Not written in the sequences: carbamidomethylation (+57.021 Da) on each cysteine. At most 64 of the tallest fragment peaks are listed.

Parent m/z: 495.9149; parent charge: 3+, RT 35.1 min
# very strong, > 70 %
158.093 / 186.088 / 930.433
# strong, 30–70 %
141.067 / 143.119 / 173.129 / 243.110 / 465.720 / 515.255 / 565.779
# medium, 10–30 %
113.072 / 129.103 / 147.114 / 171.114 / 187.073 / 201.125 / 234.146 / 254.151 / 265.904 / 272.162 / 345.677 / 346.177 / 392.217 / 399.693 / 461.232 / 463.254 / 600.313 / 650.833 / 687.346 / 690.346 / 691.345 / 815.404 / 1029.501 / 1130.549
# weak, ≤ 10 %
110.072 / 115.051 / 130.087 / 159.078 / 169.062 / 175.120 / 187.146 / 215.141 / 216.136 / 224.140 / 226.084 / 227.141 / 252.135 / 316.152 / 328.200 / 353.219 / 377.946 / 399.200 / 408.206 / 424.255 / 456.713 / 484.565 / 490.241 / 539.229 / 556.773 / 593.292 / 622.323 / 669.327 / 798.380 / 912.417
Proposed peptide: NAGITVDQSHAGTSK (confident)
Modifications: none | Chemical formula: C60H100N20O24 | Calculated monoisotopic mass: 1484.7219 Da | Mass error: +0.6 ppm | Bonds covered: 12 of 14 | Precursor neutral mass: 1484.723 Da | Order not shown by the fragments: N1-A2, G12-T13
Assigned peaks:
immonium H: 110.07
y1-H2O: 129.10
y1-NH3: 130.09
int GT-H2O: 141.07
int GI-CO: 143.12
y1: 147.11
a2: 158.09
int GT: 159.08
b2-NH3: 169.06
int GI: 171.11
int TV-CO: 173.13
b2: 186.09
int IT-CO: 187.15
int TV: 201.13
int IT: 215.14
y2-H2O: 216.14
b3-NH3: 226.08
y2: 234.15
b3: 243.11
int GIT-H2O: 254.15
int GIT: 272.16
int TVD: 316.15
y4: 392.22
y8-H2O++: 399.20
y8-NH3++: 399.69
y8++: 408.21
y9-H2O++: 456.71
y5: 463.25
y9++: 465.72
parent-NH3+++: 490.24
y10++: 515.26
y11-H2O++: 556.77
y11++: 565.78
y6: 600.31
y12++: 622.32
y13++: 650.83
y7: 687.35
y8-NH3: 798.38
y8: 815.40
y9-H2O: 912.42
y9: 930.43
y10: 1029.50
y11: 1130.55

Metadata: Digestion protease: trypsin. The mass spectrometer used for acquisition was Q Exactive.